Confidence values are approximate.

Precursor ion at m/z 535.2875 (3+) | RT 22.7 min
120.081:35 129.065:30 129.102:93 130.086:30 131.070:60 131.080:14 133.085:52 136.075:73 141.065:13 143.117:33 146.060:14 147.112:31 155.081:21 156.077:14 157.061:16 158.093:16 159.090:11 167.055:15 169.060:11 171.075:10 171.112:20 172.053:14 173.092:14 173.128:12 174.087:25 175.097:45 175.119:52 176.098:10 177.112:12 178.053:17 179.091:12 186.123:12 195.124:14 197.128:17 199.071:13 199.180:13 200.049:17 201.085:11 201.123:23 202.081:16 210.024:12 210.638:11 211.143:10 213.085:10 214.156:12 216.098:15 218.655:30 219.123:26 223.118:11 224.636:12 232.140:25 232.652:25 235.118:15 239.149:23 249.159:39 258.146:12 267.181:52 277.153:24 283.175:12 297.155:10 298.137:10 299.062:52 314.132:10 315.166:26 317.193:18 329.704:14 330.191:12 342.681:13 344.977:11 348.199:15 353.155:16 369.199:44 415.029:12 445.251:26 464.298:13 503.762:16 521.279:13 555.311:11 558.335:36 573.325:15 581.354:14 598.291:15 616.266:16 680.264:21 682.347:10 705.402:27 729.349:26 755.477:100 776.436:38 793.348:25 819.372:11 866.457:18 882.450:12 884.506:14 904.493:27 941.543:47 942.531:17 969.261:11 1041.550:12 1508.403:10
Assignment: TNHPLHQAFLQAAR (99%)
Mods: none; Formula: C71H110N24O19; Error: +1.7 ppm; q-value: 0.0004; Organism: Mus musculus; Neutral mass: 1602.841 Da
Fragment annotation: Imm-F = 120.081, y1-NH3 = 158.093, y1 = 175.119, b2-NH3 = 199.071, b2 = 216.098, y3 = 317.193, b3 = 353.155, y4 = 445.251, y9++ = 521.279, y5 = 558.335, b6-H2O = 682.347, y6 = 705.402, y7 = 776.436, y8 = 904.493, y9 = 1041.550

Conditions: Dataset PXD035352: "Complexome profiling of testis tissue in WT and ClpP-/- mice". The sample material stems from Mus musculus. Testis mitochondria solubilised with digitonin, blue native PAGE (3-18% gradient), lanes cut into equal slices, in-gel trypsin digestion; nano-LC C18 reversed-phase on Q Exactive Plus, data-dependent acquisition, positive mode. Recorded for this sample: run type: fraction series; material: testis mitochondria; genotype: ClpP knockout; extract: digitonin-solubilised mitochondrial complexes, blue native gel slice. Proteolytic enzyme: trypsin. The technique used to fragment the peptides was HCD.